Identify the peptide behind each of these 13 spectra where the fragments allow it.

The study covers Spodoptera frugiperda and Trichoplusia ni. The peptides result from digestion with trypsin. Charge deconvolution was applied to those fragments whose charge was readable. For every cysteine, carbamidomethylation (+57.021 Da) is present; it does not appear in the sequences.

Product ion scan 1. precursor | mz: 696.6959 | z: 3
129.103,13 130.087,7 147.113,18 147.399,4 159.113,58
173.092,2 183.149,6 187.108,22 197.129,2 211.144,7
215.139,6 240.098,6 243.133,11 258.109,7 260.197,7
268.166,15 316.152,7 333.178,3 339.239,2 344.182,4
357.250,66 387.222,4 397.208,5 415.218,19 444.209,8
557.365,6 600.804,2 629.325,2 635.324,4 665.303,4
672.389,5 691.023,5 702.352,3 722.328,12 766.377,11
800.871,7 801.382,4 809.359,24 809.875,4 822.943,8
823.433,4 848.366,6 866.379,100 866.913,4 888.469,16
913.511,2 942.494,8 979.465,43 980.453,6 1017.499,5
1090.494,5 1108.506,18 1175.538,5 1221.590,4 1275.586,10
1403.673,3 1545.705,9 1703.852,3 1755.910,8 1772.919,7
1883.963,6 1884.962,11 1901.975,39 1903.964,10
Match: SVEQIKKEEESEDSIPLK
Match confidence: 99%
Modifications: none
Calculated mass: 2087.0634 Da
Protein match: Bromodomain-containing protein 8 isoform X1 (LOC113509047, A0A7E5X4G7)
Taxon: Trichoplusia ni
Peak identities: 147.113 = y1; 260.197 = y2; 357.250 = y3; 557.365 = y5; 672.389 = y6; 888.469 = y8; 1017.499 = y9; 1275.586 = y11; 1403.673 = y12; 702.352 = y12++; 822.943 = y14++; 1772.919 = y15; 1901.975 = y16; 187.108 = b2; 316.152 = b3; 444.209 = b4; 600.804 = b10++; 809.875 = b14++; 129.103 = y1-H2O; 130.087 = y1-NH3; 339.239 = y3-H2O; 1755.910 = y15-NH3; 1883.963 = y16-H2O; 1884.962 = y16-NH3; 942.494 = y16-H2O++; 635.324 = b11-H2O++; 800.871 = b14-H2O++; 159.113 = a2; 691.023 = precursor-NH3+++; 183.149 = int(IP-CO); 211.144 = int(IP); 240.098 = int(EQ-H2O); 258.109 = int(EQ)

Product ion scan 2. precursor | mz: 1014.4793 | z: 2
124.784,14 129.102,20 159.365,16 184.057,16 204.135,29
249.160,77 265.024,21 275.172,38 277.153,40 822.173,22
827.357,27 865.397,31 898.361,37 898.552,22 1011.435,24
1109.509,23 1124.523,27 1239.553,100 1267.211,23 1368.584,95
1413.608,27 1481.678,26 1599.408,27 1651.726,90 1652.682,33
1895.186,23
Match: [Gln->pyro-Glu]-QAEAERDDLLDELNSAAGK
Match confidence: 90%
Modifications: cyclisation to pyroglutamate on the N-terminus
Calculated mass: 2026.9443 Da
Protein match: Myosin heavy chain, non-muscle isoform X1 (LOC113492215, A0A7E5VAS2)
Taxon: Trichoplusia ni
Peak identities: 204.135 = y2; 275.172 = y3; 898.361 = b8; 1011.435 = b9; 1124.523 = b10; 1239.553 = b11; 1368.584 = b12; 1481.678 = b13; 129.102 = y1-H2O

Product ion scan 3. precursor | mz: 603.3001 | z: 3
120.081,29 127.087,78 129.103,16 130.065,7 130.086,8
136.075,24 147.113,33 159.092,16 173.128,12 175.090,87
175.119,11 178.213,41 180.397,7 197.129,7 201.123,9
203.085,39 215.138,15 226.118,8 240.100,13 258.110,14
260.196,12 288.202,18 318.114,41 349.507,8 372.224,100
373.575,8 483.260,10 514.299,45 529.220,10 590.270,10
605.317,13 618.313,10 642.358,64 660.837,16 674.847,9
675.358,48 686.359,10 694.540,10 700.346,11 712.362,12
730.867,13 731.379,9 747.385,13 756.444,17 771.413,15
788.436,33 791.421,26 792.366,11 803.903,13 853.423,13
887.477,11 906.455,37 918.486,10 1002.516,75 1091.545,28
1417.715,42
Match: AMEQLNGFELAGRPM[Oxidation]K
Match confidence: 90%
Modifications: oxidation on M15
Calculated mass: 1806.8757 Da
Peak identities: 147.113 = y1; 675.358 = y6; 788.436 = y7; 618.313 = y11++; 674.847 = y12++; 203.085 = b2; 129.103 = y1-H2O; 130.086 = y1-NH3; 771.413 = y7-NH3; 700.346 = b13-H2O++; 175.090 = a2; 120.081 = immonium F

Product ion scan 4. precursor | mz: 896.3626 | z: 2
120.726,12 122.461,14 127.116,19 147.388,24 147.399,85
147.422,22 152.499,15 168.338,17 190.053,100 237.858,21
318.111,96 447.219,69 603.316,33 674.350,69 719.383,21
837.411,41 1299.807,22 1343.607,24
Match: [Acetyl]-M[Oxidation]QMDDEFYAGVNDAK
Match confidence: 90%
Modifications: acetylation on the N-terminus and oxidation on M1
Calculated mass: 1790.7128 Da
Protein match: RNA-binding protein 28 (LOC113500134, A0A7E5W7H9)
Taxon: Trichoplusia ni
Peak identities: 447.219 = y4; 603.316 = y6; 674.350 = y7; 837.411 = y8; 190.053 = b1; 318.111 = b2

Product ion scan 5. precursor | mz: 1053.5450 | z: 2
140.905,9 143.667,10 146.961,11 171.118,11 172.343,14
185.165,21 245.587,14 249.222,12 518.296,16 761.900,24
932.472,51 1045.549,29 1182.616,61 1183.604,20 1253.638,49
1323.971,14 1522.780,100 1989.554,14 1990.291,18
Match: VIEQNPTAAHIEIGDLTER
Match confidence: 90%
Modifications: none
Calculated mass: 2105.0753 Da
Protein match: Polypeptide N-acetylgalactosaminyltransferase (LOC113493984, A0A7E5VHR5)
Taxon: Trichoplusia ni
Peak identities: 518.296 = y4; 932.472 = y8; 1045.549 = y9; 1182.616 = y10; 1522.780 = y14; 761.900 = y14++; 185.165 = a2

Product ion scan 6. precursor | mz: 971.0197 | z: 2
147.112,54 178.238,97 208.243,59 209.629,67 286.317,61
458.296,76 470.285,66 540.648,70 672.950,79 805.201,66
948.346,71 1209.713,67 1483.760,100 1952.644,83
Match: LIDNSDLHLLDYAPTLK
Match confidence: 60%
Not ruled out: something else 40%
Peak identities: 147.112 = y1; 458.296 = y4; 1483.760 = b13

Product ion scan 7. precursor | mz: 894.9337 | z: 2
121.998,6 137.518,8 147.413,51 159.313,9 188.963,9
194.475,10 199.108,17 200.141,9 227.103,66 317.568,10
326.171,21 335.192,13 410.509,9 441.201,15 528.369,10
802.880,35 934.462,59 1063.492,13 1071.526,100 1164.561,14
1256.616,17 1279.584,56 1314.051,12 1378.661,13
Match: ALPEVDTEGSNGNGITSK
Match confidence: 90%
Modifications: none
Calculated mass: 1787.8537 Da
Protein match: Purine nucleoside phosphorylase (LOC113496055, A0A7E5VS26)
Taxon: Trichoplusia ni
Peak identities: 335.192 = y3; 934.462 = y10; 1063.492 = y11; 1164.561 = y12; 1279.584 = y13; 1378.661 = y14; 802.880 = y16++; 326.171 = int(PEV); 441.201 = int(PEVD)

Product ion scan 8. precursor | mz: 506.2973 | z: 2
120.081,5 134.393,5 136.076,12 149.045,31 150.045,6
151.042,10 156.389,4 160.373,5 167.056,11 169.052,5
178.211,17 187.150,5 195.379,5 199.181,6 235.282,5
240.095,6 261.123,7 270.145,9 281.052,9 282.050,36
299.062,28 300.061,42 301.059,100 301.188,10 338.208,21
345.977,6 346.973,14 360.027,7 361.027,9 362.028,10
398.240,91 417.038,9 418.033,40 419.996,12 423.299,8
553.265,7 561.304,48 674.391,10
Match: [Gln->pyro-Glu]-QILIYPPGK
Match confidence: 98%
Modifications: cyclisation to pyroglutamate on the N-terminus
Calculated mass: 1010.5801 Da
Peak identities: 301.188 = y3; 398.240 = y4; 561.304 = y5; 674.391 = y6; 338.208 = b3; 136.076 = immonium Y

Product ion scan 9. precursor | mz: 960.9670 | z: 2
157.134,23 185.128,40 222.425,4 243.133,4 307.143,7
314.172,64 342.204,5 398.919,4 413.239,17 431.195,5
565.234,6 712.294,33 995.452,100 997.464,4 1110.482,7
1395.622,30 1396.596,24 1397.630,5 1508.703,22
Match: ALEVLGDLDPSVFEECK
Match confidence: 99%
Modifications: only the fixed ones
Calculated mass: 1919.9186 Da
Peak identities: 307.143 = y2; 565.234 = y4; 712.294 = y5; 995.452 = y8; 1110.482 = y9; 1395.622 = y12; 1508.703 = y13; 185.128 = b2; 314.172 = b3; 413.239 = b4; 157.134 = a2; 243.133 = int(LE); 342.204 = int(LEV)

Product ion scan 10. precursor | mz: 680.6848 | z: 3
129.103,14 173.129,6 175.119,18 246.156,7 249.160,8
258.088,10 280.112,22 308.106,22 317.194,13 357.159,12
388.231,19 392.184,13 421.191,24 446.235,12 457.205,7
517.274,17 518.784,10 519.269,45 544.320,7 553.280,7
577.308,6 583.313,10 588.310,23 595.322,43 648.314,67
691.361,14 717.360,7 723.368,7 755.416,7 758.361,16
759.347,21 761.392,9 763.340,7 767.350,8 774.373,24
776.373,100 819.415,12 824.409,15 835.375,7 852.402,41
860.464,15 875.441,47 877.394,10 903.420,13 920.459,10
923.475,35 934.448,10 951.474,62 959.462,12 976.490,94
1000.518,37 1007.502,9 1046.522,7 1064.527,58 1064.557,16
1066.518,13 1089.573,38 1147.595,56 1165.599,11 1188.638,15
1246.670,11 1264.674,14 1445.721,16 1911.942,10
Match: KLDTHPCVITVQEMAAAR
Match confidence: 99%
Modifications: only the fixed ones
Calculated mass: 2039.0292 Da
Protein match: Heat shock protein 75 kDa, mitochondrial (LOC113508241, A0A7E5X1F1)
Taxon: Trichoplusia ni
Peak identities: 175.119 = y1; 246.156 = y2; 317.194 = y3; 388.231 = y4; 519.269 = y5; 648.314 = y6; 776.373 = y7; 875.441 = y8; 976.490 = y9; 1089.573 = y10; 1188.638 = y11; 1445.721 = y13; 723.368 = y13++; 1911.942 = y17; 595.322 = b5; 852.402 = b7; 951.474 = b8; 1064.557 = b9; 1165.599 = b10; 1264.674 = b11; 761.392 = b13++; 758.361 = y7-H2O; 759.347 = y7-NH3; 959.462 = y9-NH3; 577.308 = b5-H2O; 835.375 = b7-NH3; 934.448 = b8-NH3; 1147.595 = b10-H2O; 1246.670 = b11-H2O; 824.409 = a7; 923.475 = a8; 357.159 = int(PCV)

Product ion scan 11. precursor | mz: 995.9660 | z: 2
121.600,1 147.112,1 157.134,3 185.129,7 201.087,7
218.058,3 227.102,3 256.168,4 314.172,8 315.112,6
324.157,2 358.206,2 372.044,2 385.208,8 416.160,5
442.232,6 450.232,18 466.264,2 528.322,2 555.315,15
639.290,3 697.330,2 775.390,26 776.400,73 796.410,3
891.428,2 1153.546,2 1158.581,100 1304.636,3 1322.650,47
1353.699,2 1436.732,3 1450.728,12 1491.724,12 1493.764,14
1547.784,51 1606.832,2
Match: CGPEPPSIEDIVGCGYLK
Match confidence: 90%
Modifications: only the fixed ones
Calculated mass: 1989.9176 Da
Protein match: CDK-activating kinase assembly factor MAT1 (LOC113499156, A0A7E5W3V7)
Taxon: Trichoplusia ni
Peak identities: 147.112 = y1; 697.330 = y6; 796.410 = y7; 1153.546 = y10; 1450.728 = y13; 1547.784 = y14; 218.058 = b2; 315.112 = b3

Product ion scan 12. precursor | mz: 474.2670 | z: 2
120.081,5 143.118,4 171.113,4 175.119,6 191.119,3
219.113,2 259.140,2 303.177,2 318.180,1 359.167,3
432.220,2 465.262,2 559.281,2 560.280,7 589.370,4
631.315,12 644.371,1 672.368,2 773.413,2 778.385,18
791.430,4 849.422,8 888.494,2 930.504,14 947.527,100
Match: RSDLSITR
Match confidence: 90%
Modifications: none
Calculated mass: 946.5196 Da
Protein match: Protein NDRG3-like isoform X1 (LOC113505370, A0A7E5WT71)
Taxon: Trichoplusia ni
Peak identities: 175.119 = y1; 589.370 = y5; 791.430 = y7; 359.167 = b3; 559.281 = b5; 672.368 = b6; 773.413 = b7; 259.140 = y2-NH3; 644.371 = a6; 465.262 = precursor-H2O++; 947.527 = precursor

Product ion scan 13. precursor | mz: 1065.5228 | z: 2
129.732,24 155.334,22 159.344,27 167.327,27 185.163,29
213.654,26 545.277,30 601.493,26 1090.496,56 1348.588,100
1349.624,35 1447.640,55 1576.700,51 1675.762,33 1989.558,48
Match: VLLEVEVEEGNLTCPESGR
Match confidence: 90%
Modifications: only the fixed ones
Calculated mass: 2129.0310 Da
Peak identities: 545.277 = y5; 1090.496 = y10; 1348.588 = y12; 1447.640 = y13; 1576.700 = y14; 1675.762 = y15; 185.163 = a2